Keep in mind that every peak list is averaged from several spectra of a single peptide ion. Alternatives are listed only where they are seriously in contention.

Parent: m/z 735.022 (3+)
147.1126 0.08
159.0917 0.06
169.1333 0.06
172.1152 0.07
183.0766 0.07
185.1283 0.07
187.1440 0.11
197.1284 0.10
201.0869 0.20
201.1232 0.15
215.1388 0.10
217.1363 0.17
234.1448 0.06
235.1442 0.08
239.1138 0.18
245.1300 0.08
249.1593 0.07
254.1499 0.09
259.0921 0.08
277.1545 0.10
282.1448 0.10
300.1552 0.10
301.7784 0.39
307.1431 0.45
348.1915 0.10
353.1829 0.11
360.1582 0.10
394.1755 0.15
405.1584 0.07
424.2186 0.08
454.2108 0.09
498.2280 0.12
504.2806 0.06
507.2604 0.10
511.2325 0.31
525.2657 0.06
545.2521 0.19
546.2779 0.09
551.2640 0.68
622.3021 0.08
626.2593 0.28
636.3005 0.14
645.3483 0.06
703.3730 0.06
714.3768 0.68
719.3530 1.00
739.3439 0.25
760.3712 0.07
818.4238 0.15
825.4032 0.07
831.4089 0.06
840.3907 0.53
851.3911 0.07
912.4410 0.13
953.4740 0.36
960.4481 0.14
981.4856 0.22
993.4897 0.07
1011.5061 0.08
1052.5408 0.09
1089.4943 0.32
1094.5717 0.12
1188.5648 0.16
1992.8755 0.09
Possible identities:
1. EAVAATGAT(+79.97)ASVIYVPAPFC(+57.02)K (about even)
2. EAVAAT(+79.97)GATASVIYVPAPFC(+57.02)K (less likely)
3. EAVAATGATAS(+79.97)VIYVPAPFC(+57.02)K (less likely)
Protein match: Succinate--CoA ligase [ADP-forming] subunit alpha (sucD, P0AGE9)
Species: Escherichia coli
What each peak is for the leading candidate: y1 at 147.1126 | b2-H2O at 183.0766 | b2 at 201.0869 | b3-H2O at 282.1448 | b3 at 300.1552 | y2 at 307.1431 | b4-H2O at 353.1829 | internal PFC(+57.02) at 405.1584 | b5-H2O at 424.2186 | y3 at 454.2108 | b6-H2O at 525.2657 | y4 at 551.2640 | y5 at 622.3021 | y6 at 719.3530 | y7 at 818.4238 | b10-H3PO4 at 825.4032 | b11-H3PO4 at 912.4410 | y8 at 981.4856 | b12-H3PO4 at 1011.5061 | y9 at 1094.5717

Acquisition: Sample from Escherichia coli. Fragmentation | HCD.